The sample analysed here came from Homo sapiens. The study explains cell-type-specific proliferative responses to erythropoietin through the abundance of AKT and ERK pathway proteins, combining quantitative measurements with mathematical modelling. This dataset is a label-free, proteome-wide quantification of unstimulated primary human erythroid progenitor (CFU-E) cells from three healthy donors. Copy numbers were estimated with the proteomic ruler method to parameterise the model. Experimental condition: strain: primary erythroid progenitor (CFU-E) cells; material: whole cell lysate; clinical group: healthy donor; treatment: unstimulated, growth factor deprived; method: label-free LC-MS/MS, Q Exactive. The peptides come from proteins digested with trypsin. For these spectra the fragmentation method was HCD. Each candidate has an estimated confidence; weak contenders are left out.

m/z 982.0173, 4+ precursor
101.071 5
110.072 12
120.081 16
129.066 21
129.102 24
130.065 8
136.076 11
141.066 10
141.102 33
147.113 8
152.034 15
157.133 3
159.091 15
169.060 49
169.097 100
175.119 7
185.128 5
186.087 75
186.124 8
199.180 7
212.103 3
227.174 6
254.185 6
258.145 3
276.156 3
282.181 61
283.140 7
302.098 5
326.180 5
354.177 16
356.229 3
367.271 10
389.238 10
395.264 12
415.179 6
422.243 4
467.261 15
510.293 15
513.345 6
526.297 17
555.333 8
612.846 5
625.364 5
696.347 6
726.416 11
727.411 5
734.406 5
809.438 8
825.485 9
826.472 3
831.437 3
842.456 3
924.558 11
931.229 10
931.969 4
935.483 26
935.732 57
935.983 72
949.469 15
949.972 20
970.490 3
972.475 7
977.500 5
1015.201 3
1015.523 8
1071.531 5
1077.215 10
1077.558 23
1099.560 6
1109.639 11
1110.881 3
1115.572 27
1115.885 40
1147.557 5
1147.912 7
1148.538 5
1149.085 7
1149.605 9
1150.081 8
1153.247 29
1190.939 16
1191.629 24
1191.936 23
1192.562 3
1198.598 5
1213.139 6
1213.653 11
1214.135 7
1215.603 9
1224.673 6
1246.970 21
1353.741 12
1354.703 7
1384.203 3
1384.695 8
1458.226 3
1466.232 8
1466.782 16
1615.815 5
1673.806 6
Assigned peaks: 147.113 [y1] | 276.156 [y2] | 389.238 [y3] | 526.297 [y4] | 625.364 [y5] | 726.416 [y6] | 825.485 [y7] | 924.558 [y8] | 555.333 [y10^2] | 1224.673 [y11] | 612.846 [y11^2] | 1353.741 [y12] | 1099.560 [y19^2] | 1149.085 [y20^2] | 1213.139 [y21^2] | 1384.203 [y24^2] | 977.500 [y25^3] | 1015.201 [y26^3] | 1077.215 [y28^3] | 1115.572 [y29^3] | 1153.247 [y30^3] | 1190.939 [y31^3] | 1246.970 [y33^3] | 186.087 [b2] | 283.140 [b3] | 354.177 [b4] | 467.261 [b5] | 129.102 [y1-H2O] | 258.145 [y2-H2O] | 169.060 [b2-NH3] | 1071.531 [b20-NH3^2] | 326.180 [a4] | 282.181 [int. PAI] | 302.098 [int. DGE] | 395.264 [int. PAII] | 415.179 [int. IDGE] | 510.293 [int. PAIID] | 101.071 [imm(Q)] | 110.072 [imm(H)] | 136.076 [imm(Y)] | 159.091 [imm(W)] | 1077.558 [y28^3 13C] | 1384.695 [y24^2 13C]
Assignment: GQPAIIDGELYNEVKVEESSWLIEDGKVVTVHLEK selected as M+1 [moderate]; alternatively GQPAIIDGELYN(deam)EVKVEESSWLIEDGKVVTVHLEK [very low]
Protein match: Nuclear migration protein nudC (NUDC, Q9Y266)